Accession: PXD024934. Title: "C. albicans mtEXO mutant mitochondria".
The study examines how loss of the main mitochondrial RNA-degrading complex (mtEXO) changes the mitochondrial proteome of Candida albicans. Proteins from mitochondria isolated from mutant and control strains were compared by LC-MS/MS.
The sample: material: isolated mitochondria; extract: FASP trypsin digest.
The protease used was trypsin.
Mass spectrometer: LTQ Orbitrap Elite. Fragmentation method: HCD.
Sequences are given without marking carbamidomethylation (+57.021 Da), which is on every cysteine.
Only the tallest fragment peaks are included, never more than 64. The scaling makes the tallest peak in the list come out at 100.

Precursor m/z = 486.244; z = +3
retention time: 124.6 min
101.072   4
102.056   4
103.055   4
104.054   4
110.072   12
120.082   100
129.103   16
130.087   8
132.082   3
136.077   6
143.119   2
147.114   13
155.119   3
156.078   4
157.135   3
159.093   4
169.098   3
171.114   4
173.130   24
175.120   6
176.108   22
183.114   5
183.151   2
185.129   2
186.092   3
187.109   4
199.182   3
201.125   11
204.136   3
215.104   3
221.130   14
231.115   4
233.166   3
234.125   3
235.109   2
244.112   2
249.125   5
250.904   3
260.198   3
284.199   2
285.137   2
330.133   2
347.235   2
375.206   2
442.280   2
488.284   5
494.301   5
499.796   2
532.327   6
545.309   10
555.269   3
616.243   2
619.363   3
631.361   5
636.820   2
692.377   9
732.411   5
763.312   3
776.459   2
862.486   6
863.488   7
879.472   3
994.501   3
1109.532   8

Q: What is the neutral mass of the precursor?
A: The neutral mass is 1455.710 Da, from (m/z − 1.00728) × 3.

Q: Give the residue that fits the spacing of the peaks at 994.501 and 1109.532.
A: Gap: 115.031 | Match: aspartate (D) | Residue mass: 115.027

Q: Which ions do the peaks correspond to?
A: 147.114: y1 +K; 260.198: y2 +L; 347.235: y3 +S; 494.301: y4 +F; 631.361: y5 +H; 732.411: y6 +T; 879.472: y7 +F; 994.501: y8 +D; 1109.532: y9 +D; 555.269: y9(2+); 249.125: b2 +FT; 129.103: y1-18; 130.087: y1-17; 231.115: b2-18; 221.130: a2; 173.130: int TV-28; 183.114: int TV-18; 187.109: int VD-28; 201.125: int TV; 215.104: int VD; 235.109: int FS; 285.137: int HF; 330.133: int VDD; 110.072: immonium H; 120.082: immonium F

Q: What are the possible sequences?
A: FTVDDFTHFSLK
How sure: 0.99

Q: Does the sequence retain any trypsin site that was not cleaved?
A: Zero.